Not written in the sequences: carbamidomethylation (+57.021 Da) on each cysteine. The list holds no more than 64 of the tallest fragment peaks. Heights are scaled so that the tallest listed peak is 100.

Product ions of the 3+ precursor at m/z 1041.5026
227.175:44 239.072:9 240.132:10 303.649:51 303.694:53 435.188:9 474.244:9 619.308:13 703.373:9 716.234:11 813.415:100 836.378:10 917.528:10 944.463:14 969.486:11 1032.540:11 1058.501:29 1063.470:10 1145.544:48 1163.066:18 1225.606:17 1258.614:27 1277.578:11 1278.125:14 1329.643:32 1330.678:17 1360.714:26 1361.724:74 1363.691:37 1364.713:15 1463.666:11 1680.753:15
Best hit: ATFDLALKFDQEEGDIALSNMPEINANR (prob. 0.90)
Formula: C135H212N36O47S
Matched intensity: 38%
Backbone bonds with an ion: 10 of 27
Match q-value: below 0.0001
Source protein: Aminopeptidase (IGS65_002615, A0AAX1K4D9)
Taxon: Streptococcus mutans
Assignments:
- b4, 435.188
- y4, 474.244
- b6, 619.308
- y7, 813.415
- y8, 944.463
- y9, 1058.501
- y10, 1145.544
- y11, 1258.614
- y12, 1329.643
- b15, 1680.753

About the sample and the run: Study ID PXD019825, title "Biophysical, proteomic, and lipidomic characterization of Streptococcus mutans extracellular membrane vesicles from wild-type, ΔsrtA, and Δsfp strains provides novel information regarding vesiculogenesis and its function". Biological source: Streptococcus mutans serotype C. The sample: material: cytoplasmic membrane; medium: Terleckyj defined medium; genotype: wild type. The protease here was trypsin. Instrument for these spectra: Q Exactive HF.